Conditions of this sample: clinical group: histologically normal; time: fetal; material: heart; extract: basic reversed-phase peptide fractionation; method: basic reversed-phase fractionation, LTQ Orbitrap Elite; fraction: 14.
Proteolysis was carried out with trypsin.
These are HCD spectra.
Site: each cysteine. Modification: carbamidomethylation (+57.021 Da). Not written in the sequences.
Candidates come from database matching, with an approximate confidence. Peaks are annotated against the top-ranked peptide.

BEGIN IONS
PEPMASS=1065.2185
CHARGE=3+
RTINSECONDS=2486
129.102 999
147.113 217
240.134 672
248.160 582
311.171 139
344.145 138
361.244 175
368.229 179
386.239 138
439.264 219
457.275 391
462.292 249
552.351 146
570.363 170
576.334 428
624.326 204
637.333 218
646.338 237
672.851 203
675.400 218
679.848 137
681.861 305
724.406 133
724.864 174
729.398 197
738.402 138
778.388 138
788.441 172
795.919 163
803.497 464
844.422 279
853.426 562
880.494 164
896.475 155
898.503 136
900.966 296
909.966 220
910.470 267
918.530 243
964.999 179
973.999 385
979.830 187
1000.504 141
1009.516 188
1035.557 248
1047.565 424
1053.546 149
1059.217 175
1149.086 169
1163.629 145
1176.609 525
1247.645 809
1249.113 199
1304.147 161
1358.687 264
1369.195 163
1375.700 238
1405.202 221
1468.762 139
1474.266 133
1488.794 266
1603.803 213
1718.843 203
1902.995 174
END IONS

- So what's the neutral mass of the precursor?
  The expression (m/z − 1.00728) × 3 evaluates to 3192.634 Da.

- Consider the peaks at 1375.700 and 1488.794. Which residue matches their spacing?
  The spacing of 113.094 matches leucine or isoleucine (L/I), whose residue mass is 113.084.

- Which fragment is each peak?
  147.113 y1 +K | 248.160 y2 +T | 361.244 y3 +L | 462.292 y4 +T | 576.334 y5 +N | 675.400 y6 +V | 803.497 y7 +K | 918.530 y8 +D | 1047.565 y9 +E | 1176.609 y10 +E | 1247.645 y11 +A | 624.326 y11^2+ | 1375.700 y12 +Q | 1488.794 y13 +L | 1603.803 y14 +D | 1718.843 y15 +D | 1369.195 y24^2+ | 1468.762 y26^2+ +KA | 386.239 b3 +EKK | 457.275 b4 +A | 570.363 b5 +L | 898.503 b8 +QEA | 1035.557 b9 +H | 1163.629 b10 +Q | 646.338 b11^2+ +Q | 681.861 b12^2+ +A | 738.402 b13^2+ +L | 795.919 b14^2+ +D | 853.426 b15^2+ +D | 909.966 b16^2+ +L | 973.999 b17^2+ +Q | 1009.516 b18^2+ +A | 129.102 y1-18 | 1358.687 y12-17 | 679.848 y12-17^2+ | 240.134 b2-18 | 368.229 b3-18 | 439.264 b4-18 | 552.351 b5-18 | 880.494 b8-18 | 637.333 b11-18^2+ | 672.851 b12-18^2+ | 729.398 b13-18^2+ | 844.422 b15-18^2+ | 900.966 b16-18^2+ | 964.999 b17-18^2+ | 1000.504 b18-18^2+ | 1059.217 parent-18^3+ | 344.145 internal LDD | 910.470 b16^2+ 13C

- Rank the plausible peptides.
  EKKALQEAHQQALDDLQAEEDKVNTLTK (confidence 99%)

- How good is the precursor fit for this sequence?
  Computed m/z 1065.2160, giving +2.3 ppm error.

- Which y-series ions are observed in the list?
  y1, y2, y3, y4, y5, y6, y7, y8, y9, y10, y11, y12, y13, y14, y15, y24 and y26.

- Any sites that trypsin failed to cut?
  Missed cleavage count: 3; located after K2, K3 and K22.